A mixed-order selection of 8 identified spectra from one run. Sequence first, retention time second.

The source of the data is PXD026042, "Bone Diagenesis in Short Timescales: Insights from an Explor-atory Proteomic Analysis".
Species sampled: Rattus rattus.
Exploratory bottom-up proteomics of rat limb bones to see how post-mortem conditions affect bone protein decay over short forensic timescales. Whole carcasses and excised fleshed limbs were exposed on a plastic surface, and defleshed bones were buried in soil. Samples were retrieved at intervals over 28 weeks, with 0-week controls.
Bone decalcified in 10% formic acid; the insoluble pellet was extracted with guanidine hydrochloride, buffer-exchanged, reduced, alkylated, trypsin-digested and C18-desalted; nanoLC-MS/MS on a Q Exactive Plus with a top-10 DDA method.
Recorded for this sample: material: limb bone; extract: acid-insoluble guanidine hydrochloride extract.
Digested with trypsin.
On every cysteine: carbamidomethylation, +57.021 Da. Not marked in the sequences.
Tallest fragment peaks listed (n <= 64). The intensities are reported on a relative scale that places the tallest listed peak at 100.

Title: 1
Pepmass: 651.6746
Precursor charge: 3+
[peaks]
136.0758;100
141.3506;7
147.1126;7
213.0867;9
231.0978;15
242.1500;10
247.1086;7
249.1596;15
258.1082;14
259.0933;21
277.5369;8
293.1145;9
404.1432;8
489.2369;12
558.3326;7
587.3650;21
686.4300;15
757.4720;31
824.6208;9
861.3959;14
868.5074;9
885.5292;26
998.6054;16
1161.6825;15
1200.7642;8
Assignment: EEYLGAEYLQAVGNIRK
Probability correct: 99%
Alternatives: none
Annotation: 147.1126 is y1, 587.3650 is y5, 686.4300 is y6, 757.4720 is y7, 885.5292 is y8, 998.6054 is y9, 1161.6825 is y10, 259.0933 is b2, 868.5074 is y8-NH3, 404.1432 is b3-H2O, 231.0978 is a2, 242.1500 is LQ internal, 258.1082 is GAE internal, 293.1145 is EY internal, 136.0758 is imm Y
RT (min): 51.5

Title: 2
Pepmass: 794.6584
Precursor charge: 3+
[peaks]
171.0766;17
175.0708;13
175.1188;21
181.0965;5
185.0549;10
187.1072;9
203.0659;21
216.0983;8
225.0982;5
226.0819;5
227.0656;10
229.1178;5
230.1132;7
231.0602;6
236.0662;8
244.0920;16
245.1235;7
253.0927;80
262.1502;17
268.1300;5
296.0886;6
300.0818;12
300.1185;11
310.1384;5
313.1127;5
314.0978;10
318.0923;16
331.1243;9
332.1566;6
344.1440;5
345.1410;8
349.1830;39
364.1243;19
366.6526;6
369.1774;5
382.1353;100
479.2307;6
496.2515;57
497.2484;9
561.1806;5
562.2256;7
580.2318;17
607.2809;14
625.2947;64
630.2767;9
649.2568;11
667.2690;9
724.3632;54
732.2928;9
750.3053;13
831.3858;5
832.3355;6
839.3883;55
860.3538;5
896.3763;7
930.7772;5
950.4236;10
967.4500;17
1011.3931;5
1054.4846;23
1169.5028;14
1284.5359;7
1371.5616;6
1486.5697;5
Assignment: DHEPTSTQDSDDSQDVEFSSR
Probability correct: 99%
Alternatives: none
Annotation: 175.1188 is y1, 262.1502 is y2, 349.1830 is y3, 496.2515 is y4, 625.2947 is y5, 724.3632 is y6, 839.3883 is y7, 967.4500 is y8, 1054.4846 is y9, 1169.5028 is y10, 1284.5359 is y11, 1371.5616 is y12, 253.0927 is b2, 382.1353 is b3, 580.2318 is b5, 667.2690 is b6, 896.3763 is b8, 1011.3931 is b9, 245.1235 is y2-NH3, 332.1566 is y3-NH3, 479.2307 is y4-NH3, 607.2809 is y5-H2O, 950.4236 is y8-NH3, 364.1243 is b3-H2O, 562.2256 is b5-H2O, 649.2568 is b6-H2O, 750.3053 is b7-H2O, 225.0982 is a2, 175.0708 is SS internal, 185.0549 is DS-H2O internal, 203.0659 is DS internal, 216.0983 is SQ internal, 229.1178 is VE internal, 230.1132 is TQ internal, 231.0602 is DD internal, 244.0920 is QD internal, 300.0818 is DSD-H2O internal, 313.1127 is QDS-H2O internal, 318.0923 is DSD internal, 331.1243 is QDS internal, 344.1440 is DVE internal, 345.1410 is TQD internal, 630.2767 is PTSTQD internal
RT (min): 25.3

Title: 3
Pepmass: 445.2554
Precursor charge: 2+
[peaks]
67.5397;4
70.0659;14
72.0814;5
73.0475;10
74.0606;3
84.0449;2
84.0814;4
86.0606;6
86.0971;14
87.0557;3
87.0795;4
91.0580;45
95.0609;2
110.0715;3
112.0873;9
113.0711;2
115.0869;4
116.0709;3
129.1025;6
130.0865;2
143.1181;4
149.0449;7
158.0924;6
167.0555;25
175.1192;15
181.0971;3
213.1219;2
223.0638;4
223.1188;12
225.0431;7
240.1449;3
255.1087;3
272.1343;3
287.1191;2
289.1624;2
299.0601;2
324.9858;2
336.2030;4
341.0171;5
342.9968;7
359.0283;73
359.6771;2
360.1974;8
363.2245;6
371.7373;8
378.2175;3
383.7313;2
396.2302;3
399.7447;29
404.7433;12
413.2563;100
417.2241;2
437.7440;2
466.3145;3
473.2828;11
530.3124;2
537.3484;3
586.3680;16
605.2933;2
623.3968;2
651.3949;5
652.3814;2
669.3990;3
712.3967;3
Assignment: M(ox)RLLANR
Probability correct: 99%
Alternatives: none
Annotation: 175.1192 is y1, 289.1624 is y2, 360.1974 is y3, 473.2828 is y4, 586.3680 is y5, 371.7373 is y6++, 417.2241 is b3, 530.3124 is b4, 158.0924 is y1-NH3, 272.1343 is y2-NH3, 363.2245 is y6-NH3++, 240.1449 is b2-CH4SO, 287.1191 is b2-NH3, 466.3145 is b4-CH4SO, 537.3484 is b5-CH4SO, 651.3949 is b6-CH4SO, 413.2563 is precursor-CH4SO++, 86.0971 is imm L/I, 87.0557 is imm N, 112.0873 is imm R-NH3
RT (min): 14.7

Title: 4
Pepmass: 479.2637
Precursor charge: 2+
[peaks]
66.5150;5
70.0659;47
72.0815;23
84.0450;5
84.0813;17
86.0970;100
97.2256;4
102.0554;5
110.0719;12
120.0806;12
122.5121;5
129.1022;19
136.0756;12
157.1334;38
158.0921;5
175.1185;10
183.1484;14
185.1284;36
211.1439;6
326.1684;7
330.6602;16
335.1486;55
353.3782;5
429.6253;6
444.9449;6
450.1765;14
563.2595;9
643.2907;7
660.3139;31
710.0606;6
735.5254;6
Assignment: ALLPIDCR
Probability correct: 99%
Alternatives: none
Annotation: 175.1185 is y1, 335.1486 is y2, 450.1765 is y3, 563.2595 is y4, 660.3139 is y5, 330.6602 is y5++, 185.1284 is b2, 158.0921 is y1-NH3, 643.2907 is y5-NH3, 157.1334 is a2, 183.1484 is LP-CO internal, 211.1439 is LP internal, 326.1684 is PID internal, 70.0659 is imm P, 86.0970 is imm L/I
RT (min): 41.6

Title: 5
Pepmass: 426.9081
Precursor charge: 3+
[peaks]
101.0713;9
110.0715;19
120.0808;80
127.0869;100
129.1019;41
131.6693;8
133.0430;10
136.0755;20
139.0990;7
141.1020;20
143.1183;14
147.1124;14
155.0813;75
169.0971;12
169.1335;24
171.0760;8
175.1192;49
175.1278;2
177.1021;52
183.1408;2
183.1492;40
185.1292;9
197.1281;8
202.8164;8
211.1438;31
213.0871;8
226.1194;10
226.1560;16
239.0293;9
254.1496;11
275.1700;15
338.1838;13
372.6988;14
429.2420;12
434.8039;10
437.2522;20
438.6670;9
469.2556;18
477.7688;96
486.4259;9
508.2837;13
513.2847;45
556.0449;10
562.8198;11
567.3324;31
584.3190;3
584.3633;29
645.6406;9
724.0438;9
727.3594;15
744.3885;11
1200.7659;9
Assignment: GPVAPLCPGRVR
Probability correct: 99%
Alternatives: none
Annotation: 175.1192 is y1, 584.3633 is y5, 744.3885 is y6, 372.6988 is y6++, 429.2420 is y7++, 477.7688 is y8++, 513.2847 is y9++, 562.8198 is y10++, 155.0813 is b2, 254.1496 is b3, 567.3324 is y5-NH3, 727.3594 is y6-NH3, 469.2556 is y8-NH3++, 127.0869 is a2, 226.1560 is a3, 141.1020 is AP-CO internal, 169.0971 is AP internal, 169.1335 is PV-CO internal, 183.1492 is PL-CO internal, 197.1281 is PV internal, 211.1438 is PL internal, 133.0430 is imm C(cam)
RT (min): 27.9

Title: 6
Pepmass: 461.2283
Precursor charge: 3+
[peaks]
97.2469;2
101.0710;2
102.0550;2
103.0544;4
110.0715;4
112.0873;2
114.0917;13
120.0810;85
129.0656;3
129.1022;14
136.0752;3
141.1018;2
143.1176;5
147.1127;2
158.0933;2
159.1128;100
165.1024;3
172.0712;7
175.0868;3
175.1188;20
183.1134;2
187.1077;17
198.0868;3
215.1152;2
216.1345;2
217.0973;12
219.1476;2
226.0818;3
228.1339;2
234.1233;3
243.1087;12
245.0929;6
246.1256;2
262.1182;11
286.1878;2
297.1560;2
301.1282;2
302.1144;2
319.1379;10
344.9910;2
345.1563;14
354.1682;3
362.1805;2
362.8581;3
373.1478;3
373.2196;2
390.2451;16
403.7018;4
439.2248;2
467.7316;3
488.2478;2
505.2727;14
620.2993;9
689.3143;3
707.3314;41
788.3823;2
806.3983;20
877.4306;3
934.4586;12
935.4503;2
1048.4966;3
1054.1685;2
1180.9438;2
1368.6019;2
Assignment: SVFNGAVSDDSKR
Probability correct: 99%
Alternatives: none
Annotation: 175.1188 is y1, 390.2451 is y3, 505.2727 is y4, 620.2993 is y5, 707.3314 is y6, 354.1682 is y6++, 806.3983 is y7, 403.7018 is y7++, 877.4306 is y8, 439.2248 is y8++, 934.4586 is y9, 467.7316 is y9++, 1048.4966 is y10, 187.1077 is b2, 158.0933 is y1-NH3, 286.1878 is y2-NH3, 373.2196 is y3-NH3, 488.2478 is y4-NH3, 689.3143 is y6-H2O, 788.3823 is y7-H2O, 159.1128 is a2, 101.0710 is GA-CO internal, 129.0656 is GA internal, 172.0712 is NG internal, 216.1345 is SK internal, 228.1339 is GAV internal, 234.1233 is FN-CO internal, 243.1087 is NGA internal, 262.1182 is FN internal, 319.1379 is FNG internal, 112.0873 is imm R-NH3, 120.0810 is imm F
RT (min): 22.4

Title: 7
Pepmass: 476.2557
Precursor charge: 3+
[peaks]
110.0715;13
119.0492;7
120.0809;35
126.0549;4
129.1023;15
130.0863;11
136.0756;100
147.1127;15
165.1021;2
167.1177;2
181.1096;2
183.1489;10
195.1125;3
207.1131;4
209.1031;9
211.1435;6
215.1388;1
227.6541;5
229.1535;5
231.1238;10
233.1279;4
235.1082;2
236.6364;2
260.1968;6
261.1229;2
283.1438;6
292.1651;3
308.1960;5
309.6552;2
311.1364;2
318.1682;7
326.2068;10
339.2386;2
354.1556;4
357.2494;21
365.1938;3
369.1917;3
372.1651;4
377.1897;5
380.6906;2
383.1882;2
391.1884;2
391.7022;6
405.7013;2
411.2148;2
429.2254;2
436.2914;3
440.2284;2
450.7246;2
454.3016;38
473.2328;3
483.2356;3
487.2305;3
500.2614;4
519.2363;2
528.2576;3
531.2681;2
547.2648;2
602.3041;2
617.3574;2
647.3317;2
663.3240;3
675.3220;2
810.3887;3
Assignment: YKHAYFYPPLK
Probability correct: 99%
Alternatives: none
Annotation: 147.1127 is y1, 260.1968 is y2, 357.2494 is y3, 454.3016 is y4, 227.6541 is y4++, 292.1651 is b2, 429.2254 is b3, 500.2614 is b4, 663.3240 is b5, 810.3887 is b6, 405.7013 is b6++, 487.2305 is b7++, 129.1023 is y1-H2O, 130.0863 is y1-NH3, 339.2386 is y3-H2O, 436.2914 is y4-H2O, 411.2148 is b3-H2O, 483.2356 is b4-NH3, 167.1177 is PP-CO internal, 181.1096 is HA-CO internal, 183.1489 is PL-CO internal, 195.1125 is PP internal, 207.1131 is AY-CO internal, 209.1031 is HA internal, 211.1435 is PL internal, 233.1279 is YP-CO internal, 235.1082 is AY internal, 261.1229 is YP internal, 283.1438 is YF-CO internal, 308.1960 is PPL internal, 311.1364 is YF internal, 372.1651 is HAY internal, 519.2363 is HAYF internal, 110.0715 is imm H, 120.0809 is imm F, 136.0756 is imm Y
RT (min): 32.6

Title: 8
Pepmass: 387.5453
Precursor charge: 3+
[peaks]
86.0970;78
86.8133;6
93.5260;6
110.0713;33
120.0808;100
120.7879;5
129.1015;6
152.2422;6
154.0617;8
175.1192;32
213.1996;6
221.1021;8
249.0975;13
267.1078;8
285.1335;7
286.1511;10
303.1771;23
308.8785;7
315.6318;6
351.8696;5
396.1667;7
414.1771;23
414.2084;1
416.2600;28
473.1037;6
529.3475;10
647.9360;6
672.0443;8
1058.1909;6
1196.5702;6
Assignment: FEHFALLQR
Probability correct: 99%
Alternatives: none
Annotation: 175.1192 is y1, 303.1771 is y2, 416.2600 is y3, 529.3475 is y4, 414.1771 is b3, 286.1511 is y2-NH3, 396.1667 is b3-H2O, 249.0975 is EH-H2O internal, 267.1078 is EH internal, 285.1335 is HF internal, 86.0970 is imm L/I, 110.0713 is imm H, 120.0808 is imm F
RT (min): 41.0